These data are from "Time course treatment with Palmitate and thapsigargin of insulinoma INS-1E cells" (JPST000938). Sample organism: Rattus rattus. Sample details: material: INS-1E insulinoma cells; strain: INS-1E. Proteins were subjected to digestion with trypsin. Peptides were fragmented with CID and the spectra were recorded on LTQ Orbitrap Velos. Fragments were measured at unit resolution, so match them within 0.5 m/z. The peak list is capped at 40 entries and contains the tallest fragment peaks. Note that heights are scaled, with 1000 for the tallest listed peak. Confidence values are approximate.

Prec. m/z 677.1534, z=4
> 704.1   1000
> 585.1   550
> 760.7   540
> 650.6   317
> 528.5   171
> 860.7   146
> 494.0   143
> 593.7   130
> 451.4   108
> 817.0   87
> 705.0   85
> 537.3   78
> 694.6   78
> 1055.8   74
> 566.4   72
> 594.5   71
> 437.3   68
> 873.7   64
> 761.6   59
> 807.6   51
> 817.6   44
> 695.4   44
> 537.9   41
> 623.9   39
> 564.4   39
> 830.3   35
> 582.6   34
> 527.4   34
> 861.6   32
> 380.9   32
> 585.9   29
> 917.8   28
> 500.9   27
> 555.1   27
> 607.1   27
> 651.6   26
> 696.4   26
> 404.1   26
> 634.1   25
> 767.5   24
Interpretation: [iTRAQ8plex]-LSALALLSLLPSDNSVIQDK[iTRAQ8plex], strong
Chemical formula: C107[13C]14H209N29[15N]2O37; Share of listed intensity explained: 60%; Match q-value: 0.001; Measured neutral mass: 2704.584 Da; Order not fixed by the main ion series: L1-L6, P11-V16
Fragment assignments: 704.1 y10^2, 760.7 y11^2 or b5, 650.6 b10^2, 860.7 y13^2, 494.0 b7^2, 451.4 y1, 817.0 y12^2, 694.6 y3, 1055.8 b8-H2O, 566.4 y2, 873.7 b6, 807.6 y4, 695.4 y3+i